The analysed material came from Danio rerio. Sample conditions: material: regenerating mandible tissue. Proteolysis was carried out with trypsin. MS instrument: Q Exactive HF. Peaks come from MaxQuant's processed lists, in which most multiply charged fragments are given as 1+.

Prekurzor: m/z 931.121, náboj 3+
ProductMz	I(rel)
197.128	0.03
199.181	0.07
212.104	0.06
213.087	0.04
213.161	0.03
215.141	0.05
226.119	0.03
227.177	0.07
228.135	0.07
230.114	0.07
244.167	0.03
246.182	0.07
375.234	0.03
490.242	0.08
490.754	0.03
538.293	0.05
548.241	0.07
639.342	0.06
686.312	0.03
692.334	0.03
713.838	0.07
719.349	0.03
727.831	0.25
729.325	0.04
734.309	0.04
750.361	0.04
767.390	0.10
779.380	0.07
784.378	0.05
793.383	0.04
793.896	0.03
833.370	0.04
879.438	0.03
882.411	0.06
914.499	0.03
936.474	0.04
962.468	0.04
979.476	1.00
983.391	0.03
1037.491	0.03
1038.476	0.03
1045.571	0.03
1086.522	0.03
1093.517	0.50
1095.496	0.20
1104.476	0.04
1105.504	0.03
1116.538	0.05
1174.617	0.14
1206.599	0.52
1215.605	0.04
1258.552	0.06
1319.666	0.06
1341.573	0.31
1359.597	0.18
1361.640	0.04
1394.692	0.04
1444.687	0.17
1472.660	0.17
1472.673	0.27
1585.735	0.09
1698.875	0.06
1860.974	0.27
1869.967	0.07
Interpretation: C[Pyro-carbamidomethyl]KDDELTHLYTLILNPDQTYEVK
Confidence: 65%
Alternative assignments: none found
Neutral mass: 2790.341 Da
Fragment annotation:
246.18 y2
538.29 y4
639.34 y5
767.39 y6
882.41 y7
979.48 y8
490.24 y8(2+)
1093.52 y9
1206.60 y10
1319.67 y11
1095.50 b9
548.24 b9(2+)
1258.55 b10
1359.60 b11
1472.67 b12
1585.74 b13
793.38 b13(2+)
750.36 y6-17
1341.57 b11-18
727.83 b12-18(2+)
784.38 b13-18(2+)
1444.69 a12
197.13 LT-18 internal
199.18 LI-28 internal
212.10 NP internal
213.09 PD internal
215.14 LT internal
227.18 LI internal
228.14 LN internal
230.11 QT internal